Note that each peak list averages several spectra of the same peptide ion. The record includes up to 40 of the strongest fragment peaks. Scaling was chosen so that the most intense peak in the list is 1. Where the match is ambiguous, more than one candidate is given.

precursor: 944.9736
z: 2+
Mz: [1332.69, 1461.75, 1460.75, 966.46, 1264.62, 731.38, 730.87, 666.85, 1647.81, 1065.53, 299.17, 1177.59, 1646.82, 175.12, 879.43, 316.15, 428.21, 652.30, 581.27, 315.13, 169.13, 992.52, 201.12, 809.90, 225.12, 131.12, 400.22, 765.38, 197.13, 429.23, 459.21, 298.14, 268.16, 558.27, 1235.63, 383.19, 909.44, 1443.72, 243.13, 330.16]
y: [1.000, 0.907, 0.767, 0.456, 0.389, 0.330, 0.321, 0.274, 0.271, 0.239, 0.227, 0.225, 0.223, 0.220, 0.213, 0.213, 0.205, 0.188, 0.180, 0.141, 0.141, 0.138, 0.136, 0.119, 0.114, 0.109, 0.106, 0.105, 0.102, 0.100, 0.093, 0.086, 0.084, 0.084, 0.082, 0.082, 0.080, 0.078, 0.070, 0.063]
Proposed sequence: IQ(deam)GEPVSGQLNLAGSFDR
Confidence: 0.99
Other possibilities: none found
Mods: deamidation on Q2; Elemental formula: C81H129N23O29; Theoretical neutral mass: 1887.9327 Da; Protein match: Translocation and assembly module subunit TamB (tamB, P39321); Taxon: Escherichia coli
Fragment assignments:
y1: 175.12
b2-H2O: 225.12
b2: 243.13
int. GQL: 299.17
int. GEPV: 383.19
y5: 581.27
y6: 652.30
y14²⁺: 730.87
y14²⁺ iso1: 731.38
y7: 765.38
y8: 879.43
y9: 992.52
y11: 1177.59
y12: 1264.62
y14-NH3: 1443.72
y14: 1460.75
y14 iso1: 1461.75
y16: 1646.82
y16 iso1: 1647.81

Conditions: Biological source: Escherichia coli. Fragmentation by HCD.